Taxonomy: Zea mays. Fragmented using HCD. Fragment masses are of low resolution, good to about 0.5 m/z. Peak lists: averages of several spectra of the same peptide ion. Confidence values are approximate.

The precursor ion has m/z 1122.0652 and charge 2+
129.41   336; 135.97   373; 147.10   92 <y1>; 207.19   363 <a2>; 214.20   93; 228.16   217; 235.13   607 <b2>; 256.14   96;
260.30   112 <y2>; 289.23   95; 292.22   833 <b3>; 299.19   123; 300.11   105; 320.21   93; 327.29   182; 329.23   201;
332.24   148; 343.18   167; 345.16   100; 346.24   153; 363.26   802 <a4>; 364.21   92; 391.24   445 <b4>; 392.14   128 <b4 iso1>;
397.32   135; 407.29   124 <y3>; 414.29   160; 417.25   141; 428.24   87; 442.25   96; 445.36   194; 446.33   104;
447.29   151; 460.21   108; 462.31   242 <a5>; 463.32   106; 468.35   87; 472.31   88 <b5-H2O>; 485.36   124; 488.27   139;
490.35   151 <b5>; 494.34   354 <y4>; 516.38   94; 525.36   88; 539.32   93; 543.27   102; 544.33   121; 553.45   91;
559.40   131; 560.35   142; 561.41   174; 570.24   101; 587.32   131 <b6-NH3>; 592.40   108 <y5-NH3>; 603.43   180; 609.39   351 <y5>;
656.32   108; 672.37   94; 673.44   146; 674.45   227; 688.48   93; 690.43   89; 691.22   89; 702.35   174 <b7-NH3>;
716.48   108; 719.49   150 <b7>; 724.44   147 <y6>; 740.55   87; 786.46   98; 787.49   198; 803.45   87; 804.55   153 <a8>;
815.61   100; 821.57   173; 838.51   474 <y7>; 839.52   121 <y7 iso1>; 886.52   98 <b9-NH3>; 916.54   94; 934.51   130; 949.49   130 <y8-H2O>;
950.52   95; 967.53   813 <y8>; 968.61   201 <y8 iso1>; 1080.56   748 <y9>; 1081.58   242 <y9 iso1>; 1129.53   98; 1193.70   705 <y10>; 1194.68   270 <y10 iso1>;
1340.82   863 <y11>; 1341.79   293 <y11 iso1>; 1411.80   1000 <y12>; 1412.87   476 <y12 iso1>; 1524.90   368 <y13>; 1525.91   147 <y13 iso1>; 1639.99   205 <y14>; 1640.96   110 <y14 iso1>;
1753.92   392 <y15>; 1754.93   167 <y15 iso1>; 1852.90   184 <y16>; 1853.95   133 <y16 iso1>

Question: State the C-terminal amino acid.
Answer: Lysine, K.

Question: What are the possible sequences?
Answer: YAGVVNDIAFLIENDDSFIK, secure

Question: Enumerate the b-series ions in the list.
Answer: b2, b3, b4, b5 and b7.

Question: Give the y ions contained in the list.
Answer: y1, y2, y3, y4, y5, y6, y7, y8, y9, y10, y11, y12, y13, y14, y15 and y16.

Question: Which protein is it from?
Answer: Small ribosomal subunit protein uS3m (RPS3, P27928), residues 180 to 199.

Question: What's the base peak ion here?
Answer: That's y12 at m/z 1411.80, in other words the last 12 residues (AFLIENDDSFIK), charge 1+.